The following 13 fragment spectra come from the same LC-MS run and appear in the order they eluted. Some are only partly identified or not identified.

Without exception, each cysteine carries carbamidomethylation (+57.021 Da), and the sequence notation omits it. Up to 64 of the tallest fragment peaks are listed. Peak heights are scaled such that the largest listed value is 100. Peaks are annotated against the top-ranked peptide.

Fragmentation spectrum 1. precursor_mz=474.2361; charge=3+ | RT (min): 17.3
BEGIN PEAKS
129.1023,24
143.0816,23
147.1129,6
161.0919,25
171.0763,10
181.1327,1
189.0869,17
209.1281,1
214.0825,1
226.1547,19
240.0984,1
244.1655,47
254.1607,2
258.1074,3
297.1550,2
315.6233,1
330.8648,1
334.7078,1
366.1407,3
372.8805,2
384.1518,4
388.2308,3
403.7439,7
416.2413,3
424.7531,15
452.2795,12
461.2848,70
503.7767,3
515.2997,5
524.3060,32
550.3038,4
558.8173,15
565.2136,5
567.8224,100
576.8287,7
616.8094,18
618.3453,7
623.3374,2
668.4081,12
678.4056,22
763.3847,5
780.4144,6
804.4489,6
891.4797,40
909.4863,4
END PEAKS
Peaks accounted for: 147.11 [y1]; 244.17 [y2]; 668.41 [y7]; 334.71 [y7²⁺]; 461.28 [y9²⁺]; 616.81 [y12²⁺]; 189.09 [b2]; 129.10 [y1-H2O]; 226.15 [y2-H2O]; 524.31 [y11-H3PO4²⁺]; 567.82 [y12-H3PO4²⁺]; 618.35 [y13-H3PO4²⁺]; 171.08 [b2-H2O]; 258.11 [b3-H2O]; 161.09 [a2]; 254.16 [internal PR]; 297.16 [internal PAGA]
First choice: STSGS(+79.97)PRPAGAKPK (prob. 0.98)
Calculated monoisotopic mass: 1419.6871 Da
Protein: Isoform 2 of Histone deacetylase complex subunit SAP130 (SAP130, Q9H0E3-2)
Protein positions: 235-248

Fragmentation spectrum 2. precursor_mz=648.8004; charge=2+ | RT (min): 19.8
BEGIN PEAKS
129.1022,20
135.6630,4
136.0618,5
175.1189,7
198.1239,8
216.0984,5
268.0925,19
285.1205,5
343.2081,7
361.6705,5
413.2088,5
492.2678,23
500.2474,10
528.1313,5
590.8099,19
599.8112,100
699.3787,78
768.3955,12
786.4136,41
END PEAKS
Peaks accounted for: 175.12 [y1]; 343.21 [y3]; 699.38 [y7]; 786.41 [y8]; 216.10 [b2]; 768.40 [y8-H2O]; 492.27 [y10-H3PO4²⁺]; 285.12 [b3-H3PO4]; 413.21 [b4-H3PO4]; 500.25 [b5-H3PO4]; 599.81 [parent-H3PO4²⁺]
First choice: SQS(+79.97)KSPTGTPAR (prob. 0.90); SQSKS(+79.97)PTGTPAR (prob. 0.10)
Too few site-determining ions to place the modification firmly.
Calculated monoisotopic mass: 1295.5871 Da
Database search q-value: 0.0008
Protein: Transformer-2 protein homolog alpha (TRA2A, Q13595)
Protein positions: 16-27

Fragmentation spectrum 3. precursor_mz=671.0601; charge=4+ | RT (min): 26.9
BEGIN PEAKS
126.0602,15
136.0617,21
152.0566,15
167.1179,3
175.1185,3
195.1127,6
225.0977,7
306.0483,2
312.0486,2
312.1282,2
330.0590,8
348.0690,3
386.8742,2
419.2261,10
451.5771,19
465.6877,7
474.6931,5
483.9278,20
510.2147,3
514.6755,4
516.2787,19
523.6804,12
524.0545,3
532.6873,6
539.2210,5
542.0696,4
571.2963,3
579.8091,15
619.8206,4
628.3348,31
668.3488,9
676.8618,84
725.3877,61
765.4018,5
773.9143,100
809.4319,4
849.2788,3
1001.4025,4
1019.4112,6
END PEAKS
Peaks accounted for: 175.12 [y1]; 579.81 [y10²⁺]; 386.87 [y10³⁺]; 628.33 [y11²⁺]; 419.23 [y11³⁺]; 676.86 [y12²⁺]; 451.58 [y12³⁺]; 725.39 [y13²⁺]; 483.93 [y13³⁺]; 773.91 [y14²⁺]; 516.28 [y14³⁺]; 809.43 [y15²⁺]; 225.10 [b2]; 312.13 [b3]; 849.28 [b8]; 532.69 [b10²⁺]; 571.30 [y10-NH3²⁺]; 619.82 [y11-NH3²⁺]; 668.35 [y12-NH3²⁺]; 765.40 [y14-NH3²⁺]; 539.22 [b6-H3PO4]; 523.68 [b10-H2O²⁺]; 167.12 [internal PP-CO]; 195.11 [internal PP]
First choice: SHSGTS(+79.97)PDNTAPPPPPPRPQPSHSR (prob. 0.70); SHSGT(+79.97)SPDNTAPPPPPPRPQPSHSR (prob. 0.15)
Too few site-determining ions to place the modification firmly.
Protein: RalBP1-associated Eps domain-containing protein 1 (REPS1, Q96D71)
Protein positions: 535-559

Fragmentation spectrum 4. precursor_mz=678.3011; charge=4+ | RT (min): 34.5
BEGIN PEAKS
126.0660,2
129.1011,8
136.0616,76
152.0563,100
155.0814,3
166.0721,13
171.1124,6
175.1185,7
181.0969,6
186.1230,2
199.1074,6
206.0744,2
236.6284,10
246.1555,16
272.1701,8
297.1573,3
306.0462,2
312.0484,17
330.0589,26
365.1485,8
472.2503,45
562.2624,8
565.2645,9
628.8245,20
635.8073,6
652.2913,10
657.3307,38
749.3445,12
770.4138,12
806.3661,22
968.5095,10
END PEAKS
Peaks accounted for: 175.12 [y1]; 246.16 [y2]; 472.25 [y4]; 236.63 [y4²⁺]; 657.33 [y6]; 770.41 [y7]; 968.51 [y9]; 155.08 [b3-H2O²⁺]
First choice: (-17.03)-QKSS(+79.97)PVNNHHS(+79.97)PGQTPTLGQPEAR (prob. 0.25); (-17.03)-QKSS(+79.97)PVNNHHSPGQT(+79.97)PTLGQPEAR (prob. 0.20); (-17.03)-QKSSPVNNHHS(+79.97)PGQT(+79.97)PTLGQPEAR (prob. 0.20); (-17.03)-QKS(+79.97)SPVNNHHS(+79.97)PGQTPTLGQPEAR (prob. 0.10)
Too few site-determining ions to place the modification firmly.

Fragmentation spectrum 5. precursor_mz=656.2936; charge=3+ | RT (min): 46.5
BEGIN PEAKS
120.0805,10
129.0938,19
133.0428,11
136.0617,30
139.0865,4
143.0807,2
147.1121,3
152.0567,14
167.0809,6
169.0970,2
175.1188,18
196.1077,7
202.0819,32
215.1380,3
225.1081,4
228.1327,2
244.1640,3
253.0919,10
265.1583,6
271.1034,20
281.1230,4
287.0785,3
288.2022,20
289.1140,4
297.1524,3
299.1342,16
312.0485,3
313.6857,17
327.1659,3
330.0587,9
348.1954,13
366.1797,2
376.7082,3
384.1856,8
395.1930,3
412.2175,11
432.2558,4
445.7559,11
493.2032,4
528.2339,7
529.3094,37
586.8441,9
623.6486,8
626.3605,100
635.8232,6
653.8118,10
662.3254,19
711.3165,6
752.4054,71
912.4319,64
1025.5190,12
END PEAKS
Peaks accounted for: 175.12 [y1]; 288.20 [y2]; 432.26 [y4]; 529.31 [y5]; 265.16 [y5²⁺]; 626.36 [y6]; 313.69 [y6²⁺]; 711.32 [y13²⁺]; 202.08 [b2]; 289.11 [b3]; 348.20 [y7-H3PO4²⁺]; 752.41 [y8-H3PO4]; 376.71 [y8-H3PO4²⁺]; 912.43 [y9-H3PO4]; 1025.52 [y10-H3PO4]; 662.33 [y13-H3PO4²⁺]; 271.10 [b3-H2O]; 384.19 [b4-H2O]; 228.13 [internal NL]; 281.12 [internal PSN-H2O]; 299.13 [internal PSN]; 412.22 [internal PSNL]; 133.04 [imm C(cam)]
First choice: NSSLGSPSNLCGS(+79.97)PPGSIR (prob. 0.99)
Calculated monoisotopic mass: 1965.8616 Da
Protein: RING finger protein unkempt homolog (UNK, Q9C0B0)
Protein positions: 373-391

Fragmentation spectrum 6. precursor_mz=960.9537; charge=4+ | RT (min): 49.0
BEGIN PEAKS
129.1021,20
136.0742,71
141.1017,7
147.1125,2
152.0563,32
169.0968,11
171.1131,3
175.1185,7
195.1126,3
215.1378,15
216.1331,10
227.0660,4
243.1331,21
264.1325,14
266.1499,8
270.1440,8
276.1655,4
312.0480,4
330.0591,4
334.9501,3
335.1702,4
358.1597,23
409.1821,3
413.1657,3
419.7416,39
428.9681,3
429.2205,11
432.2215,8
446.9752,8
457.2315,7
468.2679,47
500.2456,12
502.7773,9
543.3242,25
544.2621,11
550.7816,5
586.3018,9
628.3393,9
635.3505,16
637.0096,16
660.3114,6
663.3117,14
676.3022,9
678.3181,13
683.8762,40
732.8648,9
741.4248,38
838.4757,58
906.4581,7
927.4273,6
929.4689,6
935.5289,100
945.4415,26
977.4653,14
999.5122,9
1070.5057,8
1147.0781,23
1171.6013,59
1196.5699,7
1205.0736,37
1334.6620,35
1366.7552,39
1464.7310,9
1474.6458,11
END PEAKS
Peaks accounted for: 175.12 [y1]; 276.17 [y2]; 543.32 [y5]; 741.42 [y7]; 838.48 [y8]; 419.74 [y8²⁺]; 935.53 [y9]; 468.27 [y9²⁺]; 1464.73 [y14]; 732.86 [y14²⁺]; 243.13 [b2]; 358.16 [b3]; 457.23 [b4]; 544.26 [b5]; 550.78 [b10²⁺]; 1171.60 [b11]; 586.30 [b11²⁺]; 1334.66 [b12]; 502.78 [y10-H3PO4²⁺]; 635.35 [y13-H3PO4²⁺]; 1366.76 [y14-H3PO4]; 683.88 [y14-H3PO4²⁺]; 1070.51 [y21-H3PO4²⁺]; 1205.07 [y24-H3PO4²⁺]; 215.14 [a2]; 141.10 [internal PA-CO]; 169.10 [internal PA]; 171.11 [internal GI]; 195.11 [internal PP]; 216.13 [internal SK]; 266.15 [internal PPA]; 270.14 [internal PAT]; 409.18 [internal PSSH]; 500.25 [internal PPAYA]; 663.31 [internal PPAYAY]; 136.07 [imm Y]
First choice: LEDVSKPPAYAYPATPSSHPTS(+79.97)PPPAS(+79.97)PPPTPGITR (prob. 0.30); LEDVSKPPAYAYPAT(+79.97)PSSHPTSPPPAS(+79.97)PPPTPGITR (prob. 0.20); LEDVSKPPAYAYPATPSS(+79.97)HPTSPPPAS(+79.97)PPPTPGITR (prob. 0.20); LEDVSKPPAYAYPATPS(+79.97)SHPTSPPPAS(+79.97)PPPTPGITR (prob. 0.20)
Too few site-determining ions to place the modification firmly.
Protein: Trinucleotide repeat-containing gene 18 protein (TNRC18, O15417)
Protein positions: 1012-1047

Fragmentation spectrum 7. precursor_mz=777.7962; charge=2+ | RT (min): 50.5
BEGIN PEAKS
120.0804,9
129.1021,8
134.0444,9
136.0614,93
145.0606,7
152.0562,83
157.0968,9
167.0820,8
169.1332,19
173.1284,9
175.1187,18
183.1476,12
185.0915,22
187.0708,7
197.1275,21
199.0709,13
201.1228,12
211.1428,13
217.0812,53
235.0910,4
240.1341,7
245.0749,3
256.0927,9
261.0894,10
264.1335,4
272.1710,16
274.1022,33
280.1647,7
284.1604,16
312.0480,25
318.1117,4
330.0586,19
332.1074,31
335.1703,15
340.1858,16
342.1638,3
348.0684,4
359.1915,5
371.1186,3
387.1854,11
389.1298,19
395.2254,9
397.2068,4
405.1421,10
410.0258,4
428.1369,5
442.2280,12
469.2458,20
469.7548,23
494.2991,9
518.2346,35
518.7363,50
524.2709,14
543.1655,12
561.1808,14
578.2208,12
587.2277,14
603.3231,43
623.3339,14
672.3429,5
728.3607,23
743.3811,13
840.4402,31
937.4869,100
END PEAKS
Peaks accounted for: 134.04 [y1]; 197.13 [b2]; 284.16 [b3]; 494.30 [b5]; 623.33 [b6]; 217.08 [y2-H3PO4]; 332.11 [y3-H3PO4]; 389.13 [y4-H3PO4]; 561.18 [y6-H3PO4]; 169.13 [a2]
First choice: VPSPLEGSEGDGDT(+79.97)D (prob. 0.90); VPSPLEGS(+79.97)EGDGDTD (prob. 0.10)
Too few site-determining ions to place the modification firmly.
Calculated monoisotopic mass: 1553.5770 Da
Protein: Pseudouridylate synthase 1 homolog (PUS1, Q9Y606)
Protein positions: 413-427

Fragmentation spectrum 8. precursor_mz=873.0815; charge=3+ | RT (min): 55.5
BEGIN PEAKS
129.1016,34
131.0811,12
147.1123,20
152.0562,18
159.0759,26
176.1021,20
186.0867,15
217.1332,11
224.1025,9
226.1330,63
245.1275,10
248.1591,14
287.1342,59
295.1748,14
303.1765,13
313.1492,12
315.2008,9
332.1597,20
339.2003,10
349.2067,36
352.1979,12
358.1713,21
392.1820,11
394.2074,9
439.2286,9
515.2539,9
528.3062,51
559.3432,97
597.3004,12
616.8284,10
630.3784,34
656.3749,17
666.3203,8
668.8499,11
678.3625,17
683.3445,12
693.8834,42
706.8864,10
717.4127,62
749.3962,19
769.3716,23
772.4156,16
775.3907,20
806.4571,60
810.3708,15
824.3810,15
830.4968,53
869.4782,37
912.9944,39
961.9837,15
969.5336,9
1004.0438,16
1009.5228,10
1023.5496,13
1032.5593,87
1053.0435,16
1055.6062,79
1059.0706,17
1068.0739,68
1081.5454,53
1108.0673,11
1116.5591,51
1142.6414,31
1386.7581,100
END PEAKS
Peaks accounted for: 147.11 [y1]; 248.16 [y2]; 349.21 [y3]; 559.34 [y5]; 630.38 [y6]; 717.41 [y7]; 830.50 [y8]; 1055.61 [y10]; 528.31 [y10²⁺]; 1142.64 [y11]; 1386.76 [y13]; 693.88 [y13²⁺]; 806.46 [y15²⁺]; 961.98 [y18²⁺]; 159.08 [b2]; 287.13 [b3]; 358.17 [b4]; 129.10 [y1-H2O]; 869.48 [y17-H3PO4²⁺]; 912.99 [y18-H3PO4²⁺]; 969.53 [y19-H3PO4²⁺]; 1009.52 [y19-H2O²⁺]; 1053.04 [y20-H3PO4²⁺]; 1081.55 [y21-H3PO4²⁺]; 597.30 [b7-H3PO4]; 131.08 [a2]; 186.09 [internal GQ]; 217.13 [internal PF-CO]; 245.13 [internal PF]; 313.15 [internal SPQ]; 332.16 [internal PFS]; 339.20 [internal PQL]
First choice: TGQAGS(+79.97)LSGS(+79.97)PKPFSPQLSAPITTK (prob. 0.98)
Calculated monoisotopic mass: 2616.2238 Da
Protein: MYND-type zinc finger-containing chromatin reader ZMYND8 (ZMYND8, Q9ULU4)
Protein positions: 481-505

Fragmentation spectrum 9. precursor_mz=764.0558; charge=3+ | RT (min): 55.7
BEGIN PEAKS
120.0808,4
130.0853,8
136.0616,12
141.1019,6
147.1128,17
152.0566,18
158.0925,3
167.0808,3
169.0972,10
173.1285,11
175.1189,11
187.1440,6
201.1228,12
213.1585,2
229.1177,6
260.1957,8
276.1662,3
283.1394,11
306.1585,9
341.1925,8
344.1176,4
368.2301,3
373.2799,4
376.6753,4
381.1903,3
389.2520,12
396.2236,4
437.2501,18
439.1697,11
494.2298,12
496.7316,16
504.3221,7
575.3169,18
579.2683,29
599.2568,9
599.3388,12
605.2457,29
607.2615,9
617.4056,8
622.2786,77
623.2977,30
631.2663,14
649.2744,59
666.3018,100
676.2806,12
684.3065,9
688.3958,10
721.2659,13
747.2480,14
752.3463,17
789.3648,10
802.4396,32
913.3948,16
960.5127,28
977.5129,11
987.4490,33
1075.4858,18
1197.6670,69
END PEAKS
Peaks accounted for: 175.12 [y1]; 276.17 [y2]; 389.25 [y3]; 575.32 [y5]; 688.40 [y6]; 802.44 [y7]; 1197.67 [y11]; 599.34 [y11²⁺]; 439.17 [b3]; 607.26 [b5]; 496.73 [b9²⁺]; 158.09 [y1-NH3]; 341.19 [b3-H3PO4]; 676.28 [b6-H2O]; 789.36 [b7-H2O]; 1075.49 [b10-H2O]; 579.27 [a5]; 283.14 [internal PAN]; 396.22 [internal PANI]
First choice: TRT(+79.97)PASINATPANINLADLTR (prob. 0.80); T(+79.97)RTPASINATPANINLADLTR (prob. 0.15)
Too few site-determining ions to place the modification firmly.
Protein: Transcription elongation factor SPT6 (SUPT6H, Q7KZ85)
Protein positions: 1530-1550

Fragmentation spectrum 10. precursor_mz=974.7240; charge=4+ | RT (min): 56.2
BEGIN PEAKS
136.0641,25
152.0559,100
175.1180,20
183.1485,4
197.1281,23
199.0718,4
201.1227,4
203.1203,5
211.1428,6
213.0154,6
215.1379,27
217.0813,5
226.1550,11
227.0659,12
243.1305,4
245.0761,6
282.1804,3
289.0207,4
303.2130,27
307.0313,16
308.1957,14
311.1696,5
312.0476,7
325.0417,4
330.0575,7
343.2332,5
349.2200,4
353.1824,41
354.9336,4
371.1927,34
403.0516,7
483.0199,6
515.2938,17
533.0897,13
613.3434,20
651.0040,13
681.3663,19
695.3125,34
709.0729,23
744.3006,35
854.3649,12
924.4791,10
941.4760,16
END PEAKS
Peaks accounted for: 175.12 [y1]; 303.21 [y2]; 515.29 [y4]; 744.30 [y12²⁺]; 243.13 [b2]; 371.19 [b3]; 681.37 [y6-H3PO4]; 941.48 [y8-H3PO4]; 695.31 [y12-H3PO4²⁺]; 353.18 [b3-H2O]; 215.14 [a2]; 183.15 [internal LP-CO]; 201.12 [internal IS]; 211.14 [internal LP]; 226.16 [internal PK]; 308.20 [internal LPP]
First choice: EIQISPSPKPHASLPPLPLYDQPPSS(+79.97)PYPS(+79.97)PDKR (prob. 0.50); EIQISPSPKPHASLPPLPLYDQPPS(+79.97)SPYPS(+79.97)PDKR (prob. 0.10)
Too few site-determining ions to place the modification firmly.

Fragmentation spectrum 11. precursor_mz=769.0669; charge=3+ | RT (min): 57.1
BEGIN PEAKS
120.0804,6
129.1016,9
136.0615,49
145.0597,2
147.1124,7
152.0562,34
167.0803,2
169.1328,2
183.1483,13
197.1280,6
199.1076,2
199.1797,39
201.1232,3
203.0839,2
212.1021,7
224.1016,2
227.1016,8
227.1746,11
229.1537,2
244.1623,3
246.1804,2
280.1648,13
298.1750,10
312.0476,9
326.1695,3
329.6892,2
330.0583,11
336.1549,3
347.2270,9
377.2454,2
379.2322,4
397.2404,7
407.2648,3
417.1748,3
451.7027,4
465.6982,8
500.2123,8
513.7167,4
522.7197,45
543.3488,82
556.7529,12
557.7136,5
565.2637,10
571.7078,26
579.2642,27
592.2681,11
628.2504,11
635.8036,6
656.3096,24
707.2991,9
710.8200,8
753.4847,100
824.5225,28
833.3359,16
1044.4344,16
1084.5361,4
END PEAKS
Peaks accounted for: 147.11 [y1]; 246.18 [y2]; 347.23 [y3]; 543.35 [y5]; 753.48 [y7]; 377.25 [y7²⁺]; 824.52 [y8]; 227.17 [b2]; 129.10 [y1-H2O]; 229.15 [y2-NH3]; 635.80 [b12-H3PO4²⁺]; 199.18 [a2]; 280.16 [internal PVT-H2O]; 298.18 [internal PVT]; 326.17 [internal PEV]; 379.23 [internal APIP]; 397.24 [internal PVTV]; 407.26 [internal PIPV]; 592.27 [internal PEVHE]; 707.30 [internal PEVHED]
First choice: LLPEVHEDGS(+79.97)PNLAPIPVTVK (prob. 0.90)
Calculated monoisotopic mass: 2304.1767 Da
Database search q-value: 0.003
Protein: Nuclear factor of activated T-cells, cytoplasmic 1 (NFATC1, O95644)
Protein positions: 894-914

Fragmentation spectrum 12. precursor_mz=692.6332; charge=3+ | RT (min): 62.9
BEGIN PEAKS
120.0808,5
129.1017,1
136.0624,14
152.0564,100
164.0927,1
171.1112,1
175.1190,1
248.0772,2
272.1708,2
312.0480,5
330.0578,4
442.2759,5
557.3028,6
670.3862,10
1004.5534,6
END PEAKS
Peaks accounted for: 175.12 [y1]; 272.17 [y2]; 442.28 [y4]; 557.30 [y5]; 670.39 [y6]
First choice: AGMSSNQSIS(+79.97)S(+79.97)PVLDAVPR (prob. 0.20); AGMSSNQS(+79.97)ISS(+79.97)PVLDAVPR (prob. 0.15); AGMS(+79.97)SNQSISS(+79.97)PVLDAVPR (prob. 0.15); AGMSS(+79.97)NQSISS(+79.97)PVLDAVPR (prob. 0.15)
Too few site-determining ions to place the modification firmly.

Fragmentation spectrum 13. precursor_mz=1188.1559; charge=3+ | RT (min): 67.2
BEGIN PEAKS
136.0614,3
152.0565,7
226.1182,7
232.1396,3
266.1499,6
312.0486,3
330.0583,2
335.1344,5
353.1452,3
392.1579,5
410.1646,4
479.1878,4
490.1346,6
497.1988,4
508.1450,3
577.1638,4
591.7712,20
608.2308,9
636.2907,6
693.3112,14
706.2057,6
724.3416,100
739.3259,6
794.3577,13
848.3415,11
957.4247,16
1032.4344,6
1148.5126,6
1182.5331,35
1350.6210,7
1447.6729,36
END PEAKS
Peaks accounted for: 232.14 [y2]; 636.29 [y5]; 693.31 [y6]; 794.36 [y7]; 957.42 [y8]; 1182.53 [y10]; 591.77 [y10²⁺]; 1350.62 [y12]; 1447.67 [y13]; 724.34 [y13²⁺]; 508.15 [b5]; 353.15 [b4-H3PO4]; 410.16 [b5-H3PO4]; 490.13 [b5-H2O]; 497.20 [b6-H3PO4]; 577.16 [b6-H2O]; 706.21 [b7-H2O]; 739.33 [b8-H3PO4]; 226.12 [internal PQ]; 266.15 [internal PPA]
First choice: (-17.03)-QAS(+79.97)TGSELCSPSPGSGSFGEEPPAPQYTGPFCGR (prob. 0.70); (-17.03)-QAST(+79.97)GSELCSPSPGSGSFGEEPPAPQYTGPFCGR (prob. 0.20)
Too few site-determining ions to place the modification firmly.
Protein: SAM and SH3 domain-containing protein 3 (SASH3, O75995)
Protein positions: 144-177

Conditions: The biological source of the sample is Homo sapiens. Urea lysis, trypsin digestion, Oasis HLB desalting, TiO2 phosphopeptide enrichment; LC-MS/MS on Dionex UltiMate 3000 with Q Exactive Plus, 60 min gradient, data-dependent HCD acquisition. Conditions of this sample: material: cancer cell line. Protease for the digest: trypsin. What were the spectra measured on? Q Exactive Plus.